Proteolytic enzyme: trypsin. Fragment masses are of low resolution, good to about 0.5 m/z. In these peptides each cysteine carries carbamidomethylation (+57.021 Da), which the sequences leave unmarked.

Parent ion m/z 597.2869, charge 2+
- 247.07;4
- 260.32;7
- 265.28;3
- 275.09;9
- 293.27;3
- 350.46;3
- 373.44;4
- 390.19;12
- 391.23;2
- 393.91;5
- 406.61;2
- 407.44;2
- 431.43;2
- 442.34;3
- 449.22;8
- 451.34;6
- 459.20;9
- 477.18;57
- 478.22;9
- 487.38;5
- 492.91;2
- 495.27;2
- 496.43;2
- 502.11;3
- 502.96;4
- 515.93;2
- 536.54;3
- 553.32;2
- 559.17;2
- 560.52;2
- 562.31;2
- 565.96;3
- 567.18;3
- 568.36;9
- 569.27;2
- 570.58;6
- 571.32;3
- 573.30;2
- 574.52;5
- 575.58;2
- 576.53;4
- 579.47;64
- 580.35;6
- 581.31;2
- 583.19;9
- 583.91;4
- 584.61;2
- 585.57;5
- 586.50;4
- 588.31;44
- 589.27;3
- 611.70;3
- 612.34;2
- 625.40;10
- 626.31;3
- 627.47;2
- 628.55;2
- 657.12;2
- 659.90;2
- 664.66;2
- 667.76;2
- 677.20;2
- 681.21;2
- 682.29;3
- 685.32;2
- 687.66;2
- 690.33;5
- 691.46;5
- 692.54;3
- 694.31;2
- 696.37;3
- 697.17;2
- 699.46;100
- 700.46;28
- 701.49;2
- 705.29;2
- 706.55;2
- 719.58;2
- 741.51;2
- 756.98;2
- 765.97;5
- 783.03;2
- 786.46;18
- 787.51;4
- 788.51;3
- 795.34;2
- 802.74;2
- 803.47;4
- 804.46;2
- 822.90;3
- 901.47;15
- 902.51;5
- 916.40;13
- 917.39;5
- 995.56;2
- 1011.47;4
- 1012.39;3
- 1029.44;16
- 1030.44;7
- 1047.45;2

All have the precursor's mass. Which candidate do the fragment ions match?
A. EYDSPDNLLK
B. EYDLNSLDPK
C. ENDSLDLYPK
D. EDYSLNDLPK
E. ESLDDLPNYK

Selected: A, EYDSPDNLLK.

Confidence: very high
Matched peaks: y2 (260.32); a2 (265.28); b2-H2O (275.09); y3 (373.44); b3-H2O (390.19); b3-H2O iso1 (391.23); b4-H2O (477.18); b4-H2O iso1 (478.22); y4 (487.38); b4 (495.27); precursor-H2O++ (588.31); y6 (699.46); y6 iso1 (700.46); y7 (786.46); y7 iso1 (787.51); y8 (901.47); y8 iso1 (902.51); b8-H2O (916.40); b9-H2O (1029.44)